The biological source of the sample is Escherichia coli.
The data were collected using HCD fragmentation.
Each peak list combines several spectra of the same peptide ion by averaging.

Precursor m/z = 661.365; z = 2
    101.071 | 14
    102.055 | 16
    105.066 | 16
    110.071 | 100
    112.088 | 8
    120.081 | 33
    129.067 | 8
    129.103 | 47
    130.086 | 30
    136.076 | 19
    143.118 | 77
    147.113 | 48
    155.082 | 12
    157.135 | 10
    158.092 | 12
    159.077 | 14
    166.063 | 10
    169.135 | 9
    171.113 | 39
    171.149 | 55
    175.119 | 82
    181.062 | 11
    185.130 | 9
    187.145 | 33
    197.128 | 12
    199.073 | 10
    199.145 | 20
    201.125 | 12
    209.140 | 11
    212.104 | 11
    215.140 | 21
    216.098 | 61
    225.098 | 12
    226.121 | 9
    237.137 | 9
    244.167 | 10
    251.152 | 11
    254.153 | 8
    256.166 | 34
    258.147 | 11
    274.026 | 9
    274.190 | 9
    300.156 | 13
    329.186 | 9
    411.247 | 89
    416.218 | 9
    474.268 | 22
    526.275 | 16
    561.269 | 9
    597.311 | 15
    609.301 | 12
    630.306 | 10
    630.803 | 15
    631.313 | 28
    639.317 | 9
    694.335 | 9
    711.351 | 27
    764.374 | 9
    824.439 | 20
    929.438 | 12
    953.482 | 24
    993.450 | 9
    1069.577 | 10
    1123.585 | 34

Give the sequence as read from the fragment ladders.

In neutral form, the 2+ precursor at m/z 661.365 has a mass of 1320.715 Da.

In the y series, reading runs from the C-terminus and begins at water plus a proton (19.018):
y1 175.119: +156.101 = R
y2 274.190: +99.071 = V
y3 411.247: +137.057 = H
y4 526.275: +115.028 = maybe D
y5 597.311: +71.036 = A
y6 711.351: +114.040 = N
y7 824.439: +113.088 = L/I
y8 953.482: +129.043 = E
y10 1123.585: +170.103 = a gap consistent with A + V, or G + L/I
What is left from the last y ion to MH+: 198.14 = maybe V + V

Reading the b ions from the N-terminus, with a proton (1.007) as the start:
b2 199.145: +198.138 = maybe V + V
b3 256.166: +57.021 = G

From b 256.166, y 953.482 and the neutral mass: 113.08 = L/I

Partial sequence: <198.138>GLELNA<115.028>HVR. I and L are not distinguished.

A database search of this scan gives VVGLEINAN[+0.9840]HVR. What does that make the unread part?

The gap of 198.138 is VV, calculated 198.137.
The gap of 115.028 is N[+0.9840], calculated 115.027.
The whole peptide comes to 1320.715 Da, against 1320.715 measured.

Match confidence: secure
Peaks accounted for: 102.055 (imm E); 110.071 (imm H); 112.088 (imm R-NH3); 158.092 (y1-NH3); 171.149 (a2); 175.119 (y1); 199.145 (b2); 256.166 (b3); 274.190 (y2); 300.156 (int GLE); 411.247 (y3); 526.275 (y4); 597.311 (y5); 694.335 (y6-NH3); 711.351 (y6); 824.439 (y7); 953.482 (y8); 1123.585 (y10)